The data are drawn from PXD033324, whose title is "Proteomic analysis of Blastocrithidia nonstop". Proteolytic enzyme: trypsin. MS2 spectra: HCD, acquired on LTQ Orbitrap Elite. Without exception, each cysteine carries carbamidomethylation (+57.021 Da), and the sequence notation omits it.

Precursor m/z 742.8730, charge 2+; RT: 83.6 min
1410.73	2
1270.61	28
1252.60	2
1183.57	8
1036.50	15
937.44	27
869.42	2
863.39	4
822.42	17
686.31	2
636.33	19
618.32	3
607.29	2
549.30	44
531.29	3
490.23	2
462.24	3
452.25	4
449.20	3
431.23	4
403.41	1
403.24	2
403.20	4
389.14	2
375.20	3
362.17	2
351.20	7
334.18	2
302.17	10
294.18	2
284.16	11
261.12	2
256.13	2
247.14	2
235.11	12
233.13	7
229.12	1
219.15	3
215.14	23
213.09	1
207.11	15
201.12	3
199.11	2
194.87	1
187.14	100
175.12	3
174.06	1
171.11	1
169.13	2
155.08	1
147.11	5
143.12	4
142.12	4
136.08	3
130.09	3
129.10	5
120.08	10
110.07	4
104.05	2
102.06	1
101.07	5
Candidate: TISFVDWSPTGFK (prob. 99%)
Mods: none
Calculated monoisotopic mass: 1483.7347 Da
Precursor mass error: -2.2 ppm
Matched intensity: 86%
Cleavages seen: 11 of 12
Order not shown by the fragments: T1-I2
What each peak is:
120.08 → imm(F)
129.10 → y1-H2O+
130.09 → y1-NH3+
147.11 → y1+
171.11 → int(PT-CO)
187.14 → a2+
199.11 → int(PT)
201.12 → int(IS)
207.11 → int(SF-CO)
215.14 → b2+
219.15 → int(FV-CO)
235.11 → int(SF)
247.14 → int(FV)
256.13 → int(PTG)
284.16 → b3-H2O+
294.18 → y2+
302.17 → b3+
334.18 → y3-NH3+
351.20 → y3+
362.17 → int(FVD)
389.14 → int(DWS)
403.20 → y7-NH3++
431.23 → b4-H2O+
449.20 → int(SFVD)
452.25 → y4+
531.29 → y5-H2O+
549.30 → y5+
618.32 → y6-H2O+
636.33 → y6+
822.42 → y7+
937.44 → y8+
1036.50 → y9+
1183.57 → y10+
1252.60 → y11-H2O+
1270.61 → y11+